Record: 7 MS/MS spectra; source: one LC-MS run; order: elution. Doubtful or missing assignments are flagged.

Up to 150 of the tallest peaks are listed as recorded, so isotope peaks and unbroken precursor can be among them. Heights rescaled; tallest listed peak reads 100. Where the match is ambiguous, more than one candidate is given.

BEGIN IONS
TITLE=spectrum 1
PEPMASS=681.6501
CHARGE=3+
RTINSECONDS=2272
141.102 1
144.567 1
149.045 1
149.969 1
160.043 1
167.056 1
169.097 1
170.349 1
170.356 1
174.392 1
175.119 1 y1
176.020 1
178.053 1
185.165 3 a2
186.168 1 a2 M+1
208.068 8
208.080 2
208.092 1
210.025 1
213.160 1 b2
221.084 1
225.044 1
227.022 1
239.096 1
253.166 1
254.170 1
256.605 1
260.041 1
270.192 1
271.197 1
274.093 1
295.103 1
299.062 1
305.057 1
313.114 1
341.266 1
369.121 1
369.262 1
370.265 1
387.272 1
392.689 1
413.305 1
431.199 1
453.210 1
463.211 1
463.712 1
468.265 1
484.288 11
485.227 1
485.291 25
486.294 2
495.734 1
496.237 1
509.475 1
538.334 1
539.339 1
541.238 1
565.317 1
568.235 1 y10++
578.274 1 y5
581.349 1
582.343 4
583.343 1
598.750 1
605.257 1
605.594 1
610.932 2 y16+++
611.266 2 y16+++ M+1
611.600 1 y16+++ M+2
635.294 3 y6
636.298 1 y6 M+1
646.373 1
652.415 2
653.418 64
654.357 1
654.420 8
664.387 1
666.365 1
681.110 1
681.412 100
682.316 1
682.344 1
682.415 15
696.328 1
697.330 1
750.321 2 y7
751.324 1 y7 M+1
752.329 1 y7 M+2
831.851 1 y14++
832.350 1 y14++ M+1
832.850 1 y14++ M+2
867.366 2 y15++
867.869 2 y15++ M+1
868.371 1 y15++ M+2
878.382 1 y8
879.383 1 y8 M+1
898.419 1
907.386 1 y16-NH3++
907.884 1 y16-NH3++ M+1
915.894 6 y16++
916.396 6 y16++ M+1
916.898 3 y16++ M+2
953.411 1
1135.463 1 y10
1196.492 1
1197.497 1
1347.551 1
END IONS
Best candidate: VLPAC[+57.0215]RPNPC[+57.0215]QN[+0.9840]GGVC[+57.0215]SR 0.90
Formula: C81H135N29O27S3; Share of listed intensity explained: 13%; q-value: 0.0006

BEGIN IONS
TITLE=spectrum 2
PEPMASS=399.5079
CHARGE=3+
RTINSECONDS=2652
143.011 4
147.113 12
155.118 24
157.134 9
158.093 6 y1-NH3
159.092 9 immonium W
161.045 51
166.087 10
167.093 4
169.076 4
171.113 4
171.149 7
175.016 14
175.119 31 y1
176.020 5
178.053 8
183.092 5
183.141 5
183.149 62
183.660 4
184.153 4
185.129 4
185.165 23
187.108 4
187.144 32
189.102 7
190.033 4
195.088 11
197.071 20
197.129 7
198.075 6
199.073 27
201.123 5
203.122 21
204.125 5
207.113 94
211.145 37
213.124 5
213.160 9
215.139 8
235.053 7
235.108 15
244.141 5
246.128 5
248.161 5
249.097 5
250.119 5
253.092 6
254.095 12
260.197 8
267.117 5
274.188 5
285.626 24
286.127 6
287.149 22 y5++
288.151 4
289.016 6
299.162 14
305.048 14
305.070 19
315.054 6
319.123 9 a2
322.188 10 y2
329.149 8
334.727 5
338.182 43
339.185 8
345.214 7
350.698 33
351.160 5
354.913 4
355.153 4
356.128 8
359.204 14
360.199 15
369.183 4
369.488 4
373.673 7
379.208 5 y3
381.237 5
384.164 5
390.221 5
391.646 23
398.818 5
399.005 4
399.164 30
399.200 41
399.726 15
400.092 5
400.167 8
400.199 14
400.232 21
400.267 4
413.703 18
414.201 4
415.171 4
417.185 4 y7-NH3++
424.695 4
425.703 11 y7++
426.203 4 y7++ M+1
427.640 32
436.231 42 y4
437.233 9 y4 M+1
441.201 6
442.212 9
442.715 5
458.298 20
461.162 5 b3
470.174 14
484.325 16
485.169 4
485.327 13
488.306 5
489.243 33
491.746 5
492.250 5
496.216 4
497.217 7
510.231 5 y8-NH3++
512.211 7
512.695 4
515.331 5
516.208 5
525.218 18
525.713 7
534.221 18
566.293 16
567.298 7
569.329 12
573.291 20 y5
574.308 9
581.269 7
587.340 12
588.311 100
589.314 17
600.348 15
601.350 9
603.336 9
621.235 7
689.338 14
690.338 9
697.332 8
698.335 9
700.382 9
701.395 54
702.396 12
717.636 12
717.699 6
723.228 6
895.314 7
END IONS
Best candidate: C[+57.0215]WNYHGGFR 0.90
Formula: C54H69N17O13S; Share of listed intensity explained: 10%; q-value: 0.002

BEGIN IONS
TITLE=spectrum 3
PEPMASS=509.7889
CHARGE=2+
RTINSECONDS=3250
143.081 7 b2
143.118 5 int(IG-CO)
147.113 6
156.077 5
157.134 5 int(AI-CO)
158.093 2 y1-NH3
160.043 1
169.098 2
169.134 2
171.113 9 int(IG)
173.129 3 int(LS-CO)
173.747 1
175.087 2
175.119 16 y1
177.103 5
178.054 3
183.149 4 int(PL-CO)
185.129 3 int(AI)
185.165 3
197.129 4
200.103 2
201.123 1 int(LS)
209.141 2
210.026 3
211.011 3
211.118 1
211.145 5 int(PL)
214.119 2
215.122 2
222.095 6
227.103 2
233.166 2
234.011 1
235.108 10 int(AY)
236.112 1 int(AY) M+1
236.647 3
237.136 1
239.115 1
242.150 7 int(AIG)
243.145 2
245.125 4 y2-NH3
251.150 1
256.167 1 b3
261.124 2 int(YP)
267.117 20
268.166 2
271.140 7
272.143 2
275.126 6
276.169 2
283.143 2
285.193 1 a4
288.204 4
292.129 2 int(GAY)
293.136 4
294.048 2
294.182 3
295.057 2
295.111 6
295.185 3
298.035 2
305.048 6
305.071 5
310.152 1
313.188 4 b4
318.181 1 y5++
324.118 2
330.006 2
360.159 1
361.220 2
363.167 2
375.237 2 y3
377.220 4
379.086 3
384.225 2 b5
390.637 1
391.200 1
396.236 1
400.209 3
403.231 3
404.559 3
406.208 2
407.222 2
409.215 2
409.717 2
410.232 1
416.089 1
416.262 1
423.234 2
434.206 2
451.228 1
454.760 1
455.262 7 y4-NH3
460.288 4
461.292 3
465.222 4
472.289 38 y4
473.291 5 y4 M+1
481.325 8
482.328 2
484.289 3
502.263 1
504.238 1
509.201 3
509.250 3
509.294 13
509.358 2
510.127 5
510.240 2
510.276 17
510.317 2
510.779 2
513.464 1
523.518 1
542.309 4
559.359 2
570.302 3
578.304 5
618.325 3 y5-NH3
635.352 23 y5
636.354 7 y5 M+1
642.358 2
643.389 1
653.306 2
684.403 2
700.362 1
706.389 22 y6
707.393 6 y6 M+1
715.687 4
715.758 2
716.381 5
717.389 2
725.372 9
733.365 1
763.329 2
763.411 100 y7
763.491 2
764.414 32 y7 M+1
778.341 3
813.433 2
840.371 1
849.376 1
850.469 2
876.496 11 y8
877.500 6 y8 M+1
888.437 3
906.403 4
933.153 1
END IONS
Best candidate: AAIGAYPLSR 0.99
Formula: C46H75N13O13; Share of listed intensity explained: 52%; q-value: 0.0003

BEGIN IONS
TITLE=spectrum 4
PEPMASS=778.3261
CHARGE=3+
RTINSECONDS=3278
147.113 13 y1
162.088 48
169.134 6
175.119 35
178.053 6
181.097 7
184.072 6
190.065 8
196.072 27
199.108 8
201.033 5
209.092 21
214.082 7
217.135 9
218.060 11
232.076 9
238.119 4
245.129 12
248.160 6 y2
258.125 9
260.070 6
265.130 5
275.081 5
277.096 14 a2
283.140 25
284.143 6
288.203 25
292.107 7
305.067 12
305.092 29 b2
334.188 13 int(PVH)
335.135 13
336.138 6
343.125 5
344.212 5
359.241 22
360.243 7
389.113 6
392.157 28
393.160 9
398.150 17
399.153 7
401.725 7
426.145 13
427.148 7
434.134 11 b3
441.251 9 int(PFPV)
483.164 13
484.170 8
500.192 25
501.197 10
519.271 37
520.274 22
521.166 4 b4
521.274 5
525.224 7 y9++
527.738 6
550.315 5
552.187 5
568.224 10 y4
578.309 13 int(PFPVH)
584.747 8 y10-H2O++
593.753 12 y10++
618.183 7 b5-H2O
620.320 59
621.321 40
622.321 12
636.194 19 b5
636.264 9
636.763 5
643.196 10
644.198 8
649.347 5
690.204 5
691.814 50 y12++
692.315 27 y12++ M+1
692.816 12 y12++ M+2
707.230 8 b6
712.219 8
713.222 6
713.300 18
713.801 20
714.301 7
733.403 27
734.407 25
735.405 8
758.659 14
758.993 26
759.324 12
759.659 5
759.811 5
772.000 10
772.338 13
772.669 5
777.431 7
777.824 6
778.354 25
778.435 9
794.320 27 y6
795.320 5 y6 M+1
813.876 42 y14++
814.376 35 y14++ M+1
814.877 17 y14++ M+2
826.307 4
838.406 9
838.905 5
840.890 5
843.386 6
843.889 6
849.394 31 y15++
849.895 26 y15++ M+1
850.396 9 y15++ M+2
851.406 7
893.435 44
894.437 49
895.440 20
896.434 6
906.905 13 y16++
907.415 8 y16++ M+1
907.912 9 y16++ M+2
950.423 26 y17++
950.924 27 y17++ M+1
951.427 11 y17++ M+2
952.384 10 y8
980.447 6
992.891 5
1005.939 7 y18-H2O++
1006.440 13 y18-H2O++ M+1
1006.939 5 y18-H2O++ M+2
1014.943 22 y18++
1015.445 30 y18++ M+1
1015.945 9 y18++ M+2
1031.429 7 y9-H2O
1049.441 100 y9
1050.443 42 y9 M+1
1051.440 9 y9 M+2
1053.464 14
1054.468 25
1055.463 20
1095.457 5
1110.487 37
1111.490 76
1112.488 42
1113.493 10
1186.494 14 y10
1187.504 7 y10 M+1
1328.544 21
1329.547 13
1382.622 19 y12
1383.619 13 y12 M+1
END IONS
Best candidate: [+57.0215]-SC[+57.0215]ESDAPFPVHPGTPEC[+57.0215]C[+57.0215]TK 0.75; or other 0.25

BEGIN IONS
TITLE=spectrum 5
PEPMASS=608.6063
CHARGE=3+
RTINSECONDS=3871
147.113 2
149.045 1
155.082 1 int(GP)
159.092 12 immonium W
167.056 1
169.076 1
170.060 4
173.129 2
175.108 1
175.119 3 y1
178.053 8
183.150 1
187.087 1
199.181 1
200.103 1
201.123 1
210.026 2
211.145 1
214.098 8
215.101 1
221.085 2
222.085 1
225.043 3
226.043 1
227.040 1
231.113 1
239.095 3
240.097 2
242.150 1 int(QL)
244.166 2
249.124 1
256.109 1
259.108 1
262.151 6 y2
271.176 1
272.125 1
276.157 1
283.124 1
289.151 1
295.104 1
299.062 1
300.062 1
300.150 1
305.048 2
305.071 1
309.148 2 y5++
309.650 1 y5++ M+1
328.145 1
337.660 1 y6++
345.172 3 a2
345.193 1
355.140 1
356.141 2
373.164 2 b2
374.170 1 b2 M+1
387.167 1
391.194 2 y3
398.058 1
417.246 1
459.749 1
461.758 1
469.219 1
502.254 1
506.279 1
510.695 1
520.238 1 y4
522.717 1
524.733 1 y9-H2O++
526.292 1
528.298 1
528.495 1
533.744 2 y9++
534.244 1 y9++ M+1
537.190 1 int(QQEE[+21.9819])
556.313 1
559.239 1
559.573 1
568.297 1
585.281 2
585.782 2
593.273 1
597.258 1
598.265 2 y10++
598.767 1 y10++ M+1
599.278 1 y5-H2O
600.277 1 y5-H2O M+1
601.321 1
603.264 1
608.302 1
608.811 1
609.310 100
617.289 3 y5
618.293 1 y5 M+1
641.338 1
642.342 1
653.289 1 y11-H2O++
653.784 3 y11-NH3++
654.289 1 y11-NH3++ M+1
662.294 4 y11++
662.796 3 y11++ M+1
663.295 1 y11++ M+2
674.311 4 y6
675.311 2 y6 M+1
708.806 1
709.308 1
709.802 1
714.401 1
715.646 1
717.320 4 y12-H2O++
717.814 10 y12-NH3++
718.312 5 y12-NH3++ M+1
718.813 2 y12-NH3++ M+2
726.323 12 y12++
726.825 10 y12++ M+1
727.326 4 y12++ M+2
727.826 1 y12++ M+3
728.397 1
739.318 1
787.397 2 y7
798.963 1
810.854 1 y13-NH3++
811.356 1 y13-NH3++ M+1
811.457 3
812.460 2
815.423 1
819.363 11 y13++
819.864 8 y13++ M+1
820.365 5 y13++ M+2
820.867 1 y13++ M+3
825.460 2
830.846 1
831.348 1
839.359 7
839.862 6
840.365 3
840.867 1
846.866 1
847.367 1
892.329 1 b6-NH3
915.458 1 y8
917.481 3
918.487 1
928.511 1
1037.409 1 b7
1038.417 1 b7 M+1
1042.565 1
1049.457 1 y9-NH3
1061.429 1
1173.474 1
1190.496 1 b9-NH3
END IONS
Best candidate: WWQQEEQLGPEESR with a sodium ion in place of a proton (+21.982 Da) (unlocalised) 0.90

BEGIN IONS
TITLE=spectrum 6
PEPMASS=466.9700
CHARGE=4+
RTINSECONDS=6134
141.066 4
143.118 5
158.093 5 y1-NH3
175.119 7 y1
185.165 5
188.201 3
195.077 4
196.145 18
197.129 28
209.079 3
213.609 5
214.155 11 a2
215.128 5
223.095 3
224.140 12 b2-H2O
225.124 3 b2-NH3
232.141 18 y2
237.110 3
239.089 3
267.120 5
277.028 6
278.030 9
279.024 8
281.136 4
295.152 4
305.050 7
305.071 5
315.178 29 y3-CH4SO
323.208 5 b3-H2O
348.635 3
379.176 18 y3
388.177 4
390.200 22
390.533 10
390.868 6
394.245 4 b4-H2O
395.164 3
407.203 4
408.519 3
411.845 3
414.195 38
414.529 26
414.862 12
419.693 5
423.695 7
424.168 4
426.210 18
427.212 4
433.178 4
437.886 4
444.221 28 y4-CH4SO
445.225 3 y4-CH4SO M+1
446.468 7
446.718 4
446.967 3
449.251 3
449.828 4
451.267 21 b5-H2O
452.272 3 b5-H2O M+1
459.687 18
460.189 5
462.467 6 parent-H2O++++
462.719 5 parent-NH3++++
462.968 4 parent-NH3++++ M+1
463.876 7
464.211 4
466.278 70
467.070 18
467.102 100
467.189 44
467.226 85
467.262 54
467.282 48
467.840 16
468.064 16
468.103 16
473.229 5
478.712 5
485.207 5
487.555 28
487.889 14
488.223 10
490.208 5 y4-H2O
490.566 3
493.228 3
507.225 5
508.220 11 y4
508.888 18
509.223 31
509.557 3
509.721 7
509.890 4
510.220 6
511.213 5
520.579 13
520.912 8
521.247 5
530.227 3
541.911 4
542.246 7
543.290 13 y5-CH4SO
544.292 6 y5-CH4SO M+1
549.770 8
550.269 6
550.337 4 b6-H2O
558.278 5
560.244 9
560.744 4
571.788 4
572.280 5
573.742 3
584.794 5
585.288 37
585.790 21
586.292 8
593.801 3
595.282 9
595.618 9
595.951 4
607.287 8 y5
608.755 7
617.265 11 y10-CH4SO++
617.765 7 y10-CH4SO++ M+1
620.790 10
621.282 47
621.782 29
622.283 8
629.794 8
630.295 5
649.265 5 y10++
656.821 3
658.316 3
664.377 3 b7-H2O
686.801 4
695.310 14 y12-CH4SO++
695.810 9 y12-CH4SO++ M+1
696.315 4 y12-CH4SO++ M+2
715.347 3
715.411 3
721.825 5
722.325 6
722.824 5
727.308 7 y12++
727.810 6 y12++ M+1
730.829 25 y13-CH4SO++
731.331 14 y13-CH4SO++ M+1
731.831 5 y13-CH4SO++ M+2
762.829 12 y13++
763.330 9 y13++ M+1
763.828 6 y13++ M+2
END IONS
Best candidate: QLVAGVNYFLDVEM[+15.9949]GR with a calcium ion in place of two protons (+37.947 Da); the site is not settled 0.90

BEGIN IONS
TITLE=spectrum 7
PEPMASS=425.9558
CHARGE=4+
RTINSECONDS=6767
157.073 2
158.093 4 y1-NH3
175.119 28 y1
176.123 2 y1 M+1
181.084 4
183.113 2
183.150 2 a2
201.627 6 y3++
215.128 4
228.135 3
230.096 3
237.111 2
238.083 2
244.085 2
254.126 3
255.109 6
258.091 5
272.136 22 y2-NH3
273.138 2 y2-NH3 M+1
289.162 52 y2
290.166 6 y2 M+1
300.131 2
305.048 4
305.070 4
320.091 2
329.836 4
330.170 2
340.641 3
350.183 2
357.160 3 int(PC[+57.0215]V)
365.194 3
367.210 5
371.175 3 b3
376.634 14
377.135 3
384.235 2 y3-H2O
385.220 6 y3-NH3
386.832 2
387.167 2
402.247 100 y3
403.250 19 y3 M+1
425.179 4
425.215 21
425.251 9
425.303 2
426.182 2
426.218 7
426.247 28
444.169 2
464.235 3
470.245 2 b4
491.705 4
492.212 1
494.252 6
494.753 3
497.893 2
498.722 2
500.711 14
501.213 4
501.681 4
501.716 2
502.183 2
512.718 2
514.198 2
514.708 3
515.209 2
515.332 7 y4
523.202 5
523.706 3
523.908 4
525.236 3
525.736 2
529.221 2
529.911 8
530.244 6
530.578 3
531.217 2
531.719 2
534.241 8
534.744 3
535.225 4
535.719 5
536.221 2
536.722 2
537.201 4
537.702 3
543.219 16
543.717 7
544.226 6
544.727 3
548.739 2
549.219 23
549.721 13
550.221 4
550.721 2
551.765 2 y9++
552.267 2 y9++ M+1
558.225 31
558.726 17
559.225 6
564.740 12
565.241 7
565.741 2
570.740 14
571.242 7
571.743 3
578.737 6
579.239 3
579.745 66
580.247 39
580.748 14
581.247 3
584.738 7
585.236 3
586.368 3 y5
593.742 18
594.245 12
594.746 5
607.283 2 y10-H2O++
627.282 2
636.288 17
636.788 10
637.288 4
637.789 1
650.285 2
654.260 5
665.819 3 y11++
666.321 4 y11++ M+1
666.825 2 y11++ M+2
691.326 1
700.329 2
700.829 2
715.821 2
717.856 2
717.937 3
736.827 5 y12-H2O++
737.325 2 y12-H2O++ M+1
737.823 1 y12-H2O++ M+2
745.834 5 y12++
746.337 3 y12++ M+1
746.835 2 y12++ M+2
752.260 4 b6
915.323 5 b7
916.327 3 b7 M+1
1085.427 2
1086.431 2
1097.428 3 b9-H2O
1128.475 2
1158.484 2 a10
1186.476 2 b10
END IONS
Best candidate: LPC[+57.0215]VEDYLSAILNR plus a calcium ion in place of two protons (+37.947 Da), site not determined 0.90

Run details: Organism(s): Mus musculus. The study tests how amyloid pathology in the 5xFAD Alzheimer's disease mouse model changes the cerebrospinal fluid proteome, using an improved CSF collection method. CSF from 7-month-old 5xFAD mice and wild-type littermates (n = 5 each) was analysed by label-free LC-MS/MS with both data-dependent and data-independent acquisition. Experimental condition: material: cerebrospinal fluid. Protease for the digest: trypsin. Instrument: Q Exactive HF; fragmentation: HCD.